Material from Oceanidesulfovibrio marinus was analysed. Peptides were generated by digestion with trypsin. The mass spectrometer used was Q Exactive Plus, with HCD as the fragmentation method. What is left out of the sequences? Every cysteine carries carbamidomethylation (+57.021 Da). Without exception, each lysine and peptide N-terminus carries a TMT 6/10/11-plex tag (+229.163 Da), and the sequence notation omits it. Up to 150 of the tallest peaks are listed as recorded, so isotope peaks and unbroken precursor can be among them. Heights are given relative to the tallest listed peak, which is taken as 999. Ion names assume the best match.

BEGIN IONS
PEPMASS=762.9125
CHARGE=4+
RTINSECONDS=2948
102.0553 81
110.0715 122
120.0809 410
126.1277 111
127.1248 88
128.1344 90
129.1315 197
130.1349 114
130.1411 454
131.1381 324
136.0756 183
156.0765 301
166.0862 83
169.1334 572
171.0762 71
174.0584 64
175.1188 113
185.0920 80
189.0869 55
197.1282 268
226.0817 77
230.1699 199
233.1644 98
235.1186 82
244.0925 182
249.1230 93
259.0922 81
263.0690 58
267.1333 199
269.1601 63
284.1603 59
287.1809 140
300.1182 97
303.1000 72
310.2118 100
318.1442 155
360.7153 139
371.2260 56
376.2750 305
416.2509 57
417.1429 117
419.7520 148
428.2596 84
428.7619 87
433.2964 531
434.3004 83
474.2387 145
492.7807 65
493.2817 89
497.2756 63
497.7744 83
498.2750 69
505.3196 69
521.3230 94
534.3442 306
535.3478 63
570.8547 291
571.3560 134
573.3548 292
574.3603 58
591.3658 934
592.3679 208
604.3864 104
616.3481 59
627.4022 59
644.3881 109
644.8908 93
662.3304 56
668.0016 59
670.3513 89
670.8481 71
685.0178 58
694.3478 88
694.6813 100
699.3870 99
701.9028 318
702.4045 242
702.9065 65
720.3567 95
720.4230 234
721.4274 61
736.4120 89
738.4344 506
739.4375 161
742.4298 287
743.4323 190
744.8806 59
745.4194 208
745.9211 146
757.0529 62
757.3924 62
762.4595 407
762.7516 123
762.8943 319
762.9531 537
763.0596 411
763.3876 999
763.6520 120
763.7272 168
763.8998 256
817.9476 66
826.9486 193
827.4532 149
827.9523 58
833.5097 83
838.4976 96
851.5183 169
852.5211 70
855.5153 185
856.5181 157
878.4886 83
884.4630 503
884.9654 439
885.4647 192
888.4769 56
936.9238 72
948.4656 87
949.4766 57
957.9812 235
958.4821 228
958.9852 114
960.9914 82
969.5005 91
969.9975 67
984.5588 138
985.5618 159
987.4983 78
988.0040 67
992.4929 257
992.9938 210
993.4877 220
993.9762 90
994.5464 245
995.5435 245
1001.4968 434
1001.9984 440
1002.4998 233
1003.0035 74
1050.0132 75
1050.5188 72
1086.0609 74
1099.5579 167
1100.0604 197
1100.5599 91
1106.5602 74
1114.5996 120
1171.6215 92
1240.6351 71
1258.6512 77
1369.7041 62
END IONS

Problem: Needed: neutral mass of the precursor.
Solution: 3047.621 Da, where the mass equals 4 times (m/z − 1.00728).

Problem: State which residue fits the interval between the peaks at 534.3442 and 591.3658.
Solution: The peaks are 57.0216 apart, matching glycine (G) with residue mass 57.0215.

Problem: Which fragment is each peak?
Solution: 102.0553 -> imm(E), 120.0809 -> imm(F), 126.1277 -> reporter ion, 127.1248 -> reporter ion, 128.1344 -> reporter ion, 129.1315 -> reporter ion, 130.1349 -> reporter ion, 130.1411 -> reporter ion, 131.1381 -> reporter ion, 136.0756 -> imm(Y), 169.1334 -> PV-CO internal, 185.0920 -> SP internal, 197.1282 -> PV internal, 230.1699 -> whole tag, 263.0690 -> DM(+15.99) internal, 284.1603 -> SPV internal, 287.1809 -> y(4)-H2O++, 310.2118 -> PIV internal, 360.7153 -> y(5)-H2O++, 376.2750 -> y(1), 416.2509 -> b(3)++, 433.2964 -> y(2), 434.3004 -> y(2) isotope, 474.2387 -> b(2), 521.3230 -> b(5)++, 534.3442 -> y(3), 535.3478 -> y(3) isotope, 570.8547 -> b(6)++, 571.3560 -> b(6)++ isotope, 573.3548 -> y(4)-H2O, 574.3603 -> y(4)-H2O isotope, 591.3658 -> y(4), 592.3679 -> y(4) isotope, 644.3881 -> b(7)++, 644.8908 -> b(7)++ isotope, 701.9028 -> b(8)++, 702.4045 -> b(8)++ isotope, 702.9065 -> b(8)++ 2nd isotope, 720.4230 -> y(5)-H2O, 721.4274 -> y(5)-H2O isotope, 736.4120 -> b(9)-H2O++, 738.4344 -> y(5), 739.4375 -> y(5) isotope, 745.4194 -> b(9)++, 745.9211 -> b(9)++ isotope, 817.9476 -> b(10)-H2O++, 826.9486 -> b(10)++, 827.4532 -> b(10)++ isotope, 827.9523 -> b(10)++ 2nd isotope, 833.5097 -> y(6)-H2O, 851.5183 -> y(6), 852.5211 -> y(6) isotope, 884.4630 -> b(11)++, 884.9654 -> b(11)++ isotope, 885.4647 -> b(11)++ 2nd isotope, 957.9812 -> b(12)++, 958.4821 -> b(12)++ isotope, 958.9852 -> b(12)++ 2nd isotope, 992.4929 -> b(13)-H2O++, 992.9938 -> b(13)-H2O++ isotope, 993.4877 -> b(13)-H2O++ 2nd isotope, 1001.4968 -> b(13)++, 1001.9984 -> b(13)++ isotope, 1002.4998 -> b(13)++ 2nd isotope, 1003.0035 -> b(13)++ 3rd isotope, 1099.5579 -> b(15)++, 1100.0604 -> b(15)++ isotope, 1100.5599 -> b(15)++ 2nd isotope

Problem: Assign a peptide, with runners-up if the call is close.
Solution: EDKPIVFDSYDM(+15.99)SPVLFGTGK
Estimated probability: 99%

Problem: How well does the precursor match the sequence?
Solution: Calc. m/z 762.9106, error +2.5 ppm.